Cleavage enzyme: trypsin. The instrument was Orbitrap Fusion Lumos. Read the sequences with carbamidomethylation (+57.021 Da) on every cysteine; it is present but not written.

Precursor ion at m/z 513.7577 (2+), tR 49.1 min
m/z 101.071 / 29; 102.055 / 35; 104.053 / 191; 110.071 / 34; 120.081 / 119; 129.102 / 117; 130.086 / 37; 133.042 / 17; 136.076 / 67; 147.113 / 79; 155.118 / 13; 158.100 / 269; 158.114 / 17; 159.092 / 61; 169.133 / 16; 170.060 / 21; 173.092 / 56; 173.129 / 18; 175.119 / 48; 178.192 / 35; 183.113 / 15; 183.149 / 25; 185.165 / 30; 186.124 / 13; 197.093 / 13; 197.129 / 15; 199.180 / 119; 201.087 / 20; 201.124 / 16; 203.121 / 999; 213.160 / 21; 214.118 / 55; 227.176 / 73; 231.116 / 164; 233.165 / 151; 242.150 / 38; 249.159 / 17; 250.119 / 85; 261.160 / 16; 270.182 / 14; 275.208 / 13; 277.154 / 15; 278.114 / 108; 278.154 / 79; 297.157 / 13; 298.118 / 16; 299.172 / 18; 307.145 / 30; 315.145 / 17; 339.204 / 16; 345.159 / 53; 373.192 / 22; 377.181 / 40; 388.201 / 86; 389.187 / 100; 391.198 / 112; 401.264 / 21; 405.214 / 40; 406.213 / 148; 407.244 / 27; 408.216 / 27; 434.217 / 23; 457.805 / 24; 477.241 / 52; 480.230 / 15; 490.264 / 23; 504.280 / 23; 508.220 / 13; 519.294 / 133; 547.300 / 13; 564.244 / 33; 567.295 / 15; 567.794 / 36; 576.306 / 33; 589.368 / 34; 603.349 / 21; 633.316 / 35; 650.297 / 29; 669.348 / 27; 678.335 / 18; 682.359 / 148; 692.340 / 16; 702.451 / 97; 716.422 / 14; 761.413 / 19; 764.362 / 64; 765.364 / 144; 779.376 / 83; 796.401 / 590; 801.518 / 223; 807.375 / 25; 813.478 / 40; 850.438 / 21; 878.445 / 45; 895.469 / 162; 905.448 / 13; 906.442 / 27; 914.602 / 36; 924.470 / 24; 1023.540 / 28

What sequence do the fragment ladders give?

Neutral mass 1025.501 Da (precursor m/z 513.7577, 2+).

Reading the y ions from the C-terminus, with water plus a proton (19.018) as the start:
y1 147.113: +128.095 = K
y2 278.154: +131.041 = M
y3 406.213: +128.059 = Q
y4 519.294: +113.081 = L/I
y5 682.359: +163.065 = Y
y6 796.401: +114.042 = N
y7 895.469: +99.068 = V
Going from the last y ion to the whole peptide (MH+): 131.04 = M

We read the b series from the N-terminus, starting from a proton (1.007):
b2 231.116: +230.109 = perhaps E + T, or M + V (order unknown)
b3 345.159: +114.043 = N
b4 508.220: +163.061 = Y

This spectrum was matched to MVNYIQMK, which has a computed mass of 1025.504 Da. The mass differences alone cannot distinguish L from I.

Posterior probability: 99%
Fragment ions: 101.071 (Q immonium); 104.053 (M immonium); 129.102 (y1-18); 130.086 (y1-17); 136.076 (Y immonium); 147.113 (y1); 186.124 (int. VN-28); 203.121 (a2); 214.118 (int. VN); 231.116 (b2); 242.150 (int. IQ); 249.159 (int. YI-28); 250.119 (int. NY-28); 277.154 (int. YI); 278.114 (int. NY); 278.154 (y2); 345.159 (b3); 373.192 (int. IQM); 377.181 (int. VNY); 388.201 (y3-18); 389.187 (y3-17); 391.198 (int. NYI); 405.214 (int. YIQ); 406.213 (y3); 480.230 (a4); 490.264 (int. VNYI); 508.220 (b4); 519.294 (y4); 682.359 (y5); 779.376 (y6-17); 796.401 (y6); 878.445 (y7-17); 895.469 (y7)
Further peaks fit a co-eluting peptide: AEWQVYKEEISR (3+), giving 175.119 (y1); 201.087 (b2); 504.280 (y4); 633.316 (y5); 761.413 (y6); 905.448 (b7); 1023.540 (y8)